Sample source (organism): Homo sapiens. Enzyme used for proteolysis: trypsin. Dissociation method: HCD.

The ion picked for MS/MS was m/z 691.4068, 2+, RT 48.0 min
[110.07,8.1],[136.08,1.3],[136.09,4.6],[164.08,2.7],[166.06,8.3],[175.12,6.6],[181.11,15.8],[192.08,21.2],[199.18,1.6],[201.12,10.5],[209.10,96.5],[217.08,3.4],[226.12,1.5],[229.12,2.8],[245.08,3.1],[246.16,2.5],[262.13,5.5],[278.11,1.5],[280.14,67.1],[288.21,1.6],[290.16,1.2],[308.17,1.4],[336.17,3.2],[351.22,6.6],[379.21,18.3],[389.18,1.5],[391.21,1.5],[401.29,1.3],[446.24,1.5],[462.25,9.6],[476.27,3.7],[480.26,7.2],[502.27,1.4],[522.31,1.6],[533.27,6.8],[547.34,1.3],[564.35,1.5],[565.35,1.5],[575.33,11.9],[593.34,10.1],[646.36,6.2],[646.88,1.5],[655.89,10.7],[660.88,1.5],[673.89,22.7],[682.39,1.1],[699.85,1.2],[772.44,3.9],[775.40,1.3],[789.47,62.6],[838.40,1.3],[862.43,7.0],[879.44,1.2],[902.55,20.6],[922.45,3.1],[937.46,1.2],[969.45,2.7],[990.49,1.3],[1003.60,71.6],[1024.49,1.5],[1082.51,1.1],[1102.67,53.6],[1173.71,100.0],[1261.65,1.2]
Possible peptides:
1. AHAVTLPQYLIR - 99%
PTMs: none | Calculated mass: 1380.7878 Da | Precursor error: +8.2 ppm | Intensity explained: 83% | Protein: Protein tyrosine phosphatase domain-containing protein 1 (PTPDC1, A2A3K4) | Position in protein: 258-269 | Protein's organism: Homo sapiens | Neutral mass: 1380.799 Da | Order not fixed by the main ion series: P7-Q8
Fragment assignments:
175.12  y1+
288.21  y2+
401.29  y3+
564.35  y4+
789.47  y6+
902.55  y7+
1003.60  y8+
1102.67  y9+
1173.71  y10+
655.89  y11++
209.10  b2+
280.14  b3+
379.21  b4+
480.26  b5+
593.34  b6+
772.44  y6-NH3+
646.88  y11-H2O++
262.13  b3-H2O+
462.25  b5-H2O+
575.33  b6-H2O+
181.11  a2+
351.22  a4+
565.35  a6+
682.39  precursor-H2O++
201.12  int VT
226.12  int PQ
308.17  int HAV
389.18  int PQY
502.27  int LPQY
110.07  imm. H
136.08  imm. Y